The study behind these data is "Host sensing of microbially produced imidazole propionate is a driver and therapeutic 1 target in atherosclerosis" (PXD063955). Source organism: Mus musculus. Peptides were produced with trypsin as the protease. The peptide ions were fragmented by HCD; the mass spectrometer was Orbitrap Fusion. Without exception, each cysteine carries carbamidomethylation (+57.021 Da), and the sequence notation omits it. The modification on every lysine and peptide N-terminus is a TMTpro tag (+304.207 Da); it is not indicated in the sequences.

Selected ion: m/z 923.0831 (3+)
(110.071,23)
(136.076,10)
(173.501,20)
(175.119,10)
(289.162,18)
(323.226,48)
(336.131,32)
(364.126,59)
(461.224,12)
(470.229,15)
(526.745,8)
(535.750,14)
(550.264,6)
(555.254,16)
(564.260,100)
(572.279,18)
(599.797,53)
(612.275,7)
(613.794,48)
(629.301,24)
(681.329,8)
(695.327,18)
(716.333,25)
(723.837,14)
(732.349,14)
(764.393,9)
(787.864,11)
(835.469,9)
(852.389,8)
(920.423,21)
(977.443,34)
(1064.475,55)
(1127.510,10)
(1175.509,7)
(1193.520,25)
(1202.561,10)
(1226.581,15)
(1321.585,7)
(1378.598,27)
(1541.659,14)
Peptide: Q[Ammonia-loss]DHPSSMGVYGQESGGFSGPGENR
Chance of being right: 0.65
Not ruled out: nothing close
Matched peaks:
110.071 → imm. H
136.076 → imm. Y
175.119 → y_1+
289.162 → y_2+
461.224 → b_6-H2O++
470.229 → b_6++
526.745 → b_7-H2O++
535.750 → b_7++
555.254 → y_5-NH3+
564.260 → b_8++
572.279 → y_5+
612.275 → y_6-NH3+
613.794 → b_9++
629.301 → y_6+
695.327 → b_10++
716.333 → y_7+
723.837 → b_11++
787.864 → b_12++
852.389 → b_13++
920.423 → y_9+
977.443 → y_10+
1064.475 → y_11+
1127.510 → b_8+
1193.520 → y_12+
1226.581 → b_9+
1321.585 → y_13+
1378.598 → y_14+
1541.659 → y_15+